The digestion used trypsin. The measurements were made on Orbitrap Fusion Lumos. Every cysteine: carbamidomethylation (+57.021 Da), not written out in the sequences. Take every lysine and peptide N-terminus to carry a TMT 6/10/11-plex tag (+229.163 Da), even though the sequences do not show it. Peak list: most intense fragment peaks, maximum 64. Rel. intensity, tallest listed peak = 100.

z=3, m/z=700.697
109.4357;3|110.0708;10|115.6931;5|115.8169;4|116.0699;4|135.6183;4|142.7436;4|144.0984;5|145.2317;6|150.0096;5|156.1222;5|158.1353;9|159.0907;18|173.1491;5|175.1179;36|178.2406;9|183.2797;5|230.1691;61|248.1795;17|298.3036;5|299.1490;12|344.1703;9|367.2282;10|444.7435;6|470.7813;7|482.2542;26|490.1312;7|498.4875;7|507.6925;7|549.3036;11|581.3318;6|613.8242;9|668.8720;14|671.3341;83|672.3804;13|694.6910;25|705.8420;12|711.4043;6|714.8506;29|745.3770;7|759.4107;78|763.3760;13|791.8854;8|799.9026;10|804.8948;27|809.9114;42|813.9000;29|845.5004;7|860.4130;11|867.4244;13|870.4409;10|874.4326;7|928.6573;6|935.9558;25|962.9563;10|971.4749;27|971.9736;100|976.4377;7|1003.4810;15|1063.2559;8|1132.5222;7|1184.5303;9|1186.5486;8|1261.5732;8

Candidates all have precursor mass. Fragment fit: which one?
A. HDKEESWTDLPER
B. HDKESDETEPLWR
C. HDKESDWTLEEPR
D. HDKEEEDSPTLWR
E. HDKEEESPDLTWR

D, which is HDKEEEDSPTLWR. Matched b and y ions per candidate: 9 for A, 9 for B, 7 for C, 18 for D and 13 for E.

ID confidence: high
Peak annotations: 175.1179: y(1); 672.3804: y(5); 759.4107: y(6); 874.4326: y(7); 1003.4810: y(8); 1132.5222: y(9); 1261.5732: y(10); 809.9114: y(11)++; 867.4244: y(12)++; 367.2282: b(1); 482.2542: b(2); 549.3036: b(5)++; 613.8242: b(6)++; 671.3341: b(7)++; 714.8506: b(8)++; 763.3760: b(9)++; 813.9000: b(10)++; 870.4409: b(11)++; 344.1703: y(2)-NH3; 705.8420: b(8)-H2O++; 804.8948: b(10)-H2O++; 694.6910: prec-H2O+++; 110.0708: immonium H; 159.0907: immonium W; 230.1691: whole tag